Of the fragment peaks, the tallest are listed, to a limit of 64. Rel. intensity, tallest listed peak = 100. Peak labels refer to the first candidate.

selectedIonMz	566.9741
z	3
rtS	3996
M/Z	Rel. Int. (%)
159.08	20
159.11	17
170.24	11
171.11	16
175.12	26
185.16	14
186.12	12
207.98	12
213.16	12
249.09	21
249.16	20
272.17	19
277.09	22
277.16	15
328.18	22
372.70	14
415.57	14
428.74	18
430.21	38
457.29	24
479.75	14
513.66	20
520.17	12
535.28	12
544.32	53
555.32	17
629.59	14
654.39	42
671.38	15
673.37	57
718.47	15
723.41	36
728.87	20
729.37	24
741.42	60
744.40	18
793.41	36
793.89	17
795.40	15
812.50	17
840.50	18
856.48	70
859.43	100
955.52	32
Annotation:
  175.12 y1
  186.12 int GK
  272.17 y2
  328.18 y6-H2O²⁺
  372.70 y7²⁺
  430.21 y8²⁺
  457.29 y4
  479.75 y9²⁺
  544.32 y5
  555.32 b5
  654.39 b6
  673.37 y6
  723.41 b7-H2O
  741.42 b7
  744.40 y7
  812.50 a8
  840.50 b8
  859.43 y8
  955.52 b9
Top candidate: VRIEGVSVDAESGKPR (prob. 99%)
Precursor error: -3.3 ppm | Explained intensity: 56% | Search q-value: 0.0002 | Source protein: Pyruvate carboxylase c-terminal domain (pycA, O67484) | Protein's organism: Aquifex aeolicus | Stretches of unproven order: V1-G5, G13-K14

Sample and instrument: Material from Aquifex aeolicus was analysed. Recorded for this sample: strain: VF5; material: cells; medium: SME mineral medium with H2/CO2 and thiosulfate; time: late exponential phase; extract: soluble fraction. The protease used was trypsin. Setup: Q Exactive, HCD.